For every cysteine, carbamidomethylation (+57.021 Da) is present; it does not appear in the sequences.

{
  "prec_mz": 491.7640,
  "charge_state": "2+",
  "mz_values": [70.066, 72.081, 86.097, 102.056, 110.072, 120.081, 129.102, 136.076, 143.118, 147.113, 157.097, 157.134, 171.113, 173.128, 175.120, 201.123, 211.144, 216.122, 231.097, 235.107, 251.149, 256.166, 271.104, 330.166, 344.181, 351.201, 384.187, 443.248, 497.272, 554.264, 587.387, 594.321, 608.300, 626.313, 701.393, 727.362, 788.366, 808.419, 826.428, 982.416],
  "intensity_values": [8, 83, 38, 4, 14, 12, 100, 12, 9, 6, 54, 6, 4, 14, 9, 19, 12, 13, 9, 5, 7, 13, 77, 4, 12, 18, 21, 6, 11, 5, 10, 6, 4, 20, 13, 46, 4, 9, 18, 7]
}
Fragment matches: y2 +HD 271.104; y3 +I 384.187; y4 +I 497.272; y5 +E 626.313; y6 +T 727.362; y7 +V 826.428; b2 +GV 157.097; b3 +V 256.166; y5-H2O 608.300; y7-H2O 808.419; a2 129.102; int VT-CO 173.128; int VT 201.123; int TE 231.097; int IH 251.149; int VTE 330.166; int TEI 344.181; int VTEI 443.248; V immonium 72.081; L/I immonium 86.097; E immonium 102.056; H immonium 110.072
ID: GVVTEIIHD, confident, 99%
PTMs: none; Chemical formula: C43H71N11O15; Calculated monoisotopic mass: 981.5131 Da; Precursor mass error: +0.3 ppm; Explained intensity: 79%; Cleavage: one end was not made by the enzyme; Order taken from the database: G1-V2, H8-D9

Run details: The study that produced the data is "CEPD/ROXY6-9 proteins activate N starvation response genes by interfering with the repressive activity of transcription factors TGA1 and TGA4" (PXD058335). Organism: Arabidopsis thaliana. Recorded for this sample: strain: Col-0; material: root; treatment: biotin 150 µM, 1 h; extract: streptavidin pull-down of biotinylated proteins. Proteolysis: trypsin. These spectra were measured on Q Exactive HF. The peak lists were processed by MaxQuant, which moves fragments of known charge to their 1+ m/z.